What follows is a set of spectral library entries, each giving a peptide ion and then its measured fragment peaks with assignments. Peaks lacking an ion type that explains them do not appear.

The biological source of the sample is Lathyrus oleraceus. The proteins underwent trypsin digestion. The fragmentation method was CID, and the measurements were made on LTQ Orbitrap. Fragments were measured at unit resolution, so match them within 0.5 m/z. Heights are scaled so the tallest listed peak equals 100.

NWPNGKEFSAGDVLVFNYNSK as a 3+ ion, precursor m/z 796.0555
301.1 9 b2
348.2 11 y3
511.3 15 y4
608.3 9 y5-NH3
625.3 44 y5
626.3 10 y5 isotope
652.5 12 b12 2+
702.1 53 b13 2+
755.3 16 y6-NH3
758.3 47 b14 2+ or y20 3+
772.4 88 y6
773.4 29 y6 isotope
808.1 11 b15 2+
854.3 11 y7-NH3
871.4 55 y7
872.5 34 y7 isotope
881.7 57 b16 2+
938.7 31 b17 2+
984.4 41 y8
985.5 18 y8 isotope
1020.2 42 b18 2+
1043.7 100 y19 2+
1077.5 23 b19 2+
1120.7 16 b20 2+
Est. probability: 99%

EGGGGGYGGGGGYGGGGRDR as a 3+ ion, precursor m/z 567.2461
175.2 6 y1
283.1 8 b4-H2O
337.8 8 y7 2+
340.1 20 b5-H2O
397.1 44 b6-H2O
398.2 5 b6-H2O isotope
447.7 10 y9 2+
476.2 10 y10 2+
505.0 51 y11 2+
533.4 81 y12 2+
552.9 34 y13-H2O 2+
617.2 21 y6 or b8-H2O
643.5 100 y14 2+
672.0 83 y15 2+
700.5 47 y16 2+
757.4 9 y18 2+
Est. probability: 99%

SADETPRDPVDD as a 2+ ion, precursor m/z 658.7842
249.1 18 y2
403.0 9 b4
486.2 24 b5-H2O
504.1 29 b5
525.8 8 b10-H2O 2+
534.9 17 b10 2+
560.3 8 y5
579.9 18 y10 2+
592.3 53 b11 2+
615.4 10 y11 2+
649.9 83 precursor-H2O 2+
757.3 15 b7
813.3 100 y7
814.4 25 y7 isotope
872.3 26 b8
914.4 39 y8
1068.4 55 b10
1069.5 15 b10 isotope
Est. probability: 99%

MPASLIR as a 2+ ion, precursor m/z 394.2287
175.2 2 y1
201.0 5 a2
229.0 7 b2
288.3 3 y2
300.1 9 b3
319.9 6 y6-H2O 2+
328.8 100 y6 2+
385.5 19 precursor-H2O 2+
387.2 1 b4
401.3 2 y3
488.4 15 y4
489.4 3 y4 isotope
500.3 1 b5
559.4 43 y5
560.4 10 y5 isotope
613.3 2 b6
638.4 1 y6-H2O
656.4 93 y6
657.5 25 y6 isotope
Est. probability: 99%

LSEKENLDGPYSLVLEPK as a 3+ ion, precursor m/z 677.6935
244.1 28 y2
355.2 81 y3-H2O
373.2 79 y3
486.3 36 y4
523.5 33 y9 2+
552.0 28 y10 2+
585.4 46 y5
586.4 16 y5 isotope
666.1 64 y12 2+
667.6 20 b12 2+
698.4 24 y6
701.3 14 b6
724.1 21 b13 2+
764.5 24 b14-H2O 2+
773.6 44 b14 2+
785.4 22 y7
786.5 14 y7 isotope
814.5 22 b7
821.2 100 b15-H2O 2+
829.9 87 b15 2+
885.4 25 b16-H2O 2+
894.7 66 b16 2+
929.5 17 b8
986.4 17 b9
Est. probability: 99%